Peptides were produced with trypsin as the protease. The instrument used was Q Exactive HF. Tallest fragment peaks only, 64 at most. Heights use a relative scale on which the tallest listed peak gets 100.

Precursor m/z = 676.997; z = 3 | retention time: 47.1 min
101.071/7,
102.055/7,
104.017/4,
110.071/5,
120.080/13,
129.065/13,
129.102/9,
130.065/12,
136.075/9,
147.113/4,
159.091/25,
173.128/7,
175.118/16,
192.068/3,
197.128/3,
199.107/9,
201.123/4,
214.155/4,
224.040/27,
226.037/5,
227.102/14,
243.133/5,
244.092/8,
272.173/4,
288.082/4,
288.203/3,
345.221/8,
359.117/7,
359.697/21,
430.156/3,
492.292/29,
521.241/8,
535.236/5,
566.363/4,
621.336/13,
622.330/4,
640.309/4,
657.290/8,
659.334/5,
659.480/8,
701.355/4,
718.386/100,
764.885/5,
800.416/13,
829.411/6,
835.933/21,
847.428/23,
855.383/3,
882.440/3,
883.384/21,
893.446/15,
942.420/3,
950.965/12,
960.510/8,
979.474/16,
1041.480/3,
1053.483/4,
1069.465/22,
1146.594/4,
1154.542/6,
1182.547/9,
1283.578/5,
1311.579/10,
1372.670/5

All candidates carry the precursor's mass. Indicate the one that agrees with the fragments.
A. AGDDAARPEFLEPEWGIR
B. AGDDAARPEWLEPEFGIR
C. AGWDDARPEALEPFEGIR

Choice B (AGDDAARPEWLEPEFGIR).

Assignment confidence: 0.99
Explained peaks:
- a2, 101.071
- Imm-E, 102.055
- Imm-F, 120.080
- b2, 129.065
- Imm-W, 159.091
- y1, 175.118
- internal PE-CO, 199.107
- internal PE, 227.102
- internal LE, 243.133
- b3, 244.092
- internal GDD, 288.082
- y2, 288.203
- y3, 345.221
- b4, 359.117
- y6^2+, 359.697
- b5, 430.156
- y4, 492.292
- b10^2+, 535.236
- y5, 621.336
- b7, 657.290
- y6-NH3, 701.355
- y6, 718.386
- y12^2+, 764.885
- y13^2+, 800.416
- y7-H2O, 829.411
- y14^2+, 835.933
- y7, 847.428
- b9, 883.384
- y15^2+, 893.446
- y16^2+, 950.965
- y8, 960.510
- y17^2+, 979.474
- b10, 1069.465
- y9, 1146.594
- b11, 1182.547
- b12, 1311.579
- y11, 1372.670